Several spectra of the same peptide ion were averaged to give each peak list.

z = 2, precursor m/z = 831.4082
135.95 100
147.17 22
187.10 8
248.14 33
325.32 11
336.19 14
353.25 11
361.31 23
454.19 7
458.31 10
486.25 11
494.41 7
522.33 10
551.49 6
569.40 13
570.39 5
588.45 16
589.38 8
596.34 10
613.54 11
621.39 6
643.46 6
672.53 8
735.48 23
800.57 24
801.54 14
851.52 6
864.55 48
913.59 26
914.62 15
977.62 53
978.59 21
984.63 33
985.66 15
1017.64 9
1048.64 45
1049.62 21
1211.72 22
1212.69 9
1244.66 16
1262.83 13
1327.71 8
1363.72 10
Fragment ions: 135.95 [Imm-Y] | 977.62 [y8] | 864.55 [y7] | 1048.64 [y9] | 248.14 [y2] | 361.31 [y3] | 735.48 [y6] | 147.17 [y1] | 1211.72 [y10] | 1049.62 [y9 M+1] | 978.59 [y8 M+1] | 588.45 [y5] | 336.19 [b3] | 596.34 [b5-H2O] | 1212.69 [y10 M+1]
Call: AYTDYALEM[+15.9949]NLITK
Certainty: very high
PTMs: oxidation on M9 | Formula: C74H116N16O25S | Share of listed intensity explained: 59% | Residues the ladder does not order: A1-T3, N10-L11

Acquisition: The sample analysed here came from Zea mays. The peptide ions were fragmented by HCD. Fragment tolerance: 0.5 m/z.